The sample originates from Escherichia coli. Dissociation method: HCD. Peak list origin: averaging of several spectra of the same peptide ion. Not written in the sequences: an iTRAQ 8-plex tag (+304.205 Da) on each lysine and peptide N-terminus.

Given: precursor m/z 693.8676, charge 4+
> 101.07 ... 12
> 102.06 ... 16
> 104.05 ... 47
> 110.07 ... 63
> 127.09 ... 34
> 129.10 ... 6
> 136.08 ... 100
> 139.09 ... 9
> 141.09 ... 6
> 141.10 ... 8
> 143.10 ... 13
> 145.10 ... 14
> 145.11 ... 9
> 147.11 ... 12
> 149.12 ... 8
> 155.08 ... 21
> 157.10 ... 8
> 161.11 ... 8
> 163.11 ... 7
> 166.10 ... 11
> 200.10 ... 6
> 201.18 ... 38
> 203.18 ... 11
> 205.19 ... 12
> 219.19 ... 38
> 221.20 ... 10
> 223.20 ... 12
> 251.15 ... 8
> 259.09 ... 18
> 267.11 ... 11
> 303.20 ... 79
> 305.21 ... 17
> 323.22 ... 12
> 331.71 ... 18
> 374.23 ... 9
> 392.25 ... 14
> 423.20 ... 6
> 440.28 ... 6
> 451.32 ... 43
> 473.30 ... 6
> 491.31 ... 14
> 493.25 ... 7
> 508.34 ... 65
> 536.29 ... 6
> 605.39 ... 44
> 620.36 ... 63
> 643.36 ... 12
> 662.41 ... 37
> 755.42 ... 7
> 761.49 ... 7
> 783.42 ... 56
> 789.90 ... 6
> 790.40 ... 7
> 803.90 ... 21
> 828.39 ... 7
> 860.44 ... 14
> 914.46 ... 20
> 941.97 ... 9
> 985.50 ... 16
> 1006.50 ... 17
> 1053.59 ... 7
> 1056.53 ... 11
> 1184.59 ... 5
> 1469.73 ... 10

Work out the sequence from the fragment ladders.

Precursor (4+) at m/z 693.8676: neutral mass 2771.441 Da.

y series from the C-terminal end, starting value H2O + H+ (19.018):
y1 451.32: +432.30 = K(+304.21)
y2 508.34: +57.02 = G
y3 605.39: +97.05 = P
y4 662.41: +57.02 = G
y5 761.49: +99.08 = V
y7 1053.59: +292.10 = a gap (could be E + Y, in either order)
Delta mass, final y ion to intact peptide (MH+): 1718.86 = residues left unassigned

Reading from the N-terminal end, the b series starts at a proton (1.007):
b1 392.25: +391.24 = S with the terminal +304.21
b2 491.31: +99.06 = V
b3 620.36: +129.05 = E
b4 783.42: +163.06 = Y
b5 914.46: +131.04 = M
b6 985.50: +71.04 = A
b7 1056.53: +71.03 = A
b8 1184.59: +128.06 = Q
b? 1469.73: +285.14 = a gap (could be E + R, or V + W, in either order)

The complement of y 1053.59 lies 250.14 from b 1469.73: a gap (could be H + L/I, in either order)

The steps fix SVEYMAAQ[285.14 Da][250.14 Da][292.10 Da]VGPGK, where a mass stands for residues that they leave open.

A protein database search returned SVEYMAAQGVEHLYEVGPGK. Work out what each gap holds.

285.14 Da is GVE, whose residues add up to 285.132.
250.14 Da is HL, whose residues add up to 250.143.
292.10 Da is YE, whose residues add up to 292.106.
The peptide's calculated mass is 2771.441 Da.

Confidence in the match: high
Fragment matches:
101.07: imm Q
102.06: imm E
104.05: imm M
110.07: imm H
127.09: internal GP-CO
129.10: internal GV-CO
136.08: imm Y
155.08: internal GP
157.10: internal GV
200.10: internal AQ
251.15: internal HL
267.11: internal EH
303.20: y3++
305.21: cleaved tag
331.71: y4++
392.25: b1
423.20: internal GVEH
451.32: y1
473.30: b2-H2O
491.31: b2
508.34: y2
605.39: y3
620.36: b3
643.36: y9-H2O++
662.41: y4
755.42: a4
761.49: y5
783.42: b4
803.90: b12++
860.44: b13++
914.46: b5
941.97: b14++
985.50: b6
1006.50: b15++
1053.59: y7
1056.53: b7
1184.59: b8
1469.73: b11